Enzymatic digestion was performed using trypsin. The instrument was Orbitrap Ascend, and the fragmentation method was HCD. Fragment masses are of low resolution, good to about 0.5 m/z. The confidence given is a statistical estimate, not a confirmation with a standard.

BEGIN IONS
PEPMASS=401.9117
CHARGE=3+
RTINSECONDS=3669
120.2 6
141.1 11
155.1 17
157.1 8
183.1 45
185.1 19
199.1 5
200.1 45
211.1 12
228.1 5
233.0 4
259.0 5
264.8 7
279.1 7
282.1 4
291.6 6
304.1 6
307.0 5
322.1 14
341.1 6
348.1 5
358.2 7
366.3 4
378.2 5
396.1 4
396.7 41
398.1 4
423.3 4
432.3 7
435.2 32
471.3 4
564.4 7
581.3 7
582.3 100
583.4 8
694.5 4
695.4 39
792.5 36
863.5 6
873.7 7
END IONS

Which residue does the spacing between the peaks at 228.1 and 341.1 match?
Difference 113.0, in line with leucine or isoleucine (L/I) (residue mass 113.1).

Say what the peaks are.
185.1 (y1+ +R(+10.01)), 322.1 (y2+ +H), 435.2 (y3+ +L), 582.3 (y4+ +F), 695.4 (y5+ +I), 792.5 (y6+ +P), 396.7 (y6++), 863.5 (y7+ +A), 432.3 (y7++), 228.1 (b2+ +NL), 341.1 (b3+ +I), 564.4 (y4-H2O+), 211.1 (b2-NH3+), 200.1 (a2+), 120.2 (Imm-F), 583.4 (y4+ isotope)

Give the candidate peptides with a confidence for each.
1. NLIAPIFLHR(+10.01)	confident, 99%

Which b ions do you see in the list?
b2 and b3.

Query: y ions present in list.
y1, y2, y3, y4, y5, y6 and y7.